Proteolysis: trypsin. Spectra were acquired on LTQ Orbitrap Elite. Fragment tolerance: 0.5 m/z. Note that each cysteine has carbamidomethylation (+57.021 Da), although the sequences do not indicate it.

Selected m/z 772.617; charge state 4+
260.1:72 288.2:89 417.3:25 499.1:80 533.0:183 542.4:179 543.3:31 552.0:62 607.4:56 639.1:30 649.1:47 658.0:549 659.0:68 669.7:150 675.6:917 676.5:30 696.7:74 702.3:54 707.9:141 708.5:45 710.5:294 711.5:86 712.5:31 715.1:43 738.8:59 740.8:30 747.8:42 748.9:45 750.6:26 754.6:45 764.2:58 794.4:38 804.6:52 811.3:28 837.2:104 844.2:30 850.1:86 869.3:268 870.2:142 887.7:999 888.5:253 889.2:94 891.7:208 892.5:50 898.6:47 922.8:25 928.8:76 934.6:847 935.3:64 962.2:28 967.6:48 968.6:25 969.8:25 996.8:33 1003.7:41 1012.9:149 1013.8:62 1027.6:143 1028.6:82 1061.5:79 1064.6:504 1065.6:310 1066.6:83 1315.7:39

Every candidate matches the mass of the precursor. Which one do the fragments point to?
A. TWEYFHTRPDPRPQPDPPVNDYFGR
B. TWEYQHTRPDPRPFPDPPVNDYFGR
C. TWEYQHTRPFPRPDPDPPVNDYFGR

B, i.e. TWEYQHTRPDPRPFPDPPVNDYFGR. Per candidate, the matched b and y ions number 17 for A, 22 for B and 20 for C.

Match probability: 0.99
Labelled peaks: a2 at 260.1 | b2 at 288.2 | b3 at 417.3 | y9^2 at 533.0 | y4 at 542.4 | y4 13C at 543.3 | b10^2 at 658.0 | b16^3 at 675.6 | b17^3 at 707.9 | y21^3 at 837.2 | y15^2 at 887.7 | y23^3 at 934.6 | y8 at 967.6 | y8 13C at 968.6 | b16^2 at 1012.9 | y9 at 1064.6 | y9 13C at 1065.6